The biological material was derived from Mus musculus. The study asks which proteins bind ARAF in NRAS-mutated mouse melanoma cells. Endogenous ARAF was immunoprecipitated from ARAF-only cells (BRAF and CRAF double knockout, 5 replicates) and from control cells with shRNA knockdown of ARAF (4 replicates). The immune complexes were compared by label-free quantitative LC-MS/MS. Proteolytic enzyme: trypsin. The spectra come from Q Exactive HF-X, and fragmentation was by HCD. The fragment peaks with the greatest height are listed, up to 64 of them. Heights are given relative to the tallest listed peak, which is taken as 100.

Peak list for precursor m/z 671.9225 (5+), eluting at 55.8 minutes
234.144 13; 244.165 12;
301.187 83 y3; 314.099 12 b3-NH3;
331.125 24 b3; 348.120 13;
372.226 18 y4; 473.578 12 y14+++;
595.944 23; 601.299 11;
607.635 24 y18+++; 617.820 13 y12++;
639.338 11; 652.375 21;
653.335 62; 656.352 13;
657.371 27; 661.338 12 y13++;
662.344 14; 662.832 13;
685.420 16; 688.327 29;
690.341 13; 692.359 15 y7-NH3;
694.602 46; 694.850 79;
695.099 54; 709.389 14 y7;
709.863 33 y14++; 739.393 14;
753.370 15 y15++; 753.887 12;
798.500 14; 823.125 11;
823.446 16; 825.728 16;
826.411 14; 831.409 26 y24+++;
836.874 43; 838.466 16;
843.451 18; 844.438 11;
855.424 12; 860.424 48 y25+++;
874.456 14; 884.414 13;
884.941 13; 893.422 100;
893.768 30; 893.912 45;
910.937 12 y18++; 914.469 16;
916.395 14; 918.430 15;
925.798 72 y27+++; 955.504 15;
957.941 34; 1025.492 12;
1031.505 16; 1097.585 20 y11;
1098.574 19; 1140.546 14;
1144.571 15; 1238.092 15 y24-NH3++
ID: SQDSYPVSPRPFSSPSMSPSHGMSIHSLAPGK
Estimated probability: 90%
Elemental formula: C145H223N41O47S2
Calculated mass: 3354.5761 Da
Cleavages seen: 13 of 31
Protein: Ran-binding protein 9 (Ranbp9, P69566)
Protein positions: 395-426
Protein's organism: Mus musculus
Order taken from the database: S1-D3, S4-Y5, P6-V7, P9-S14, P15-M17, G22-I25, H26-L28, P30-K32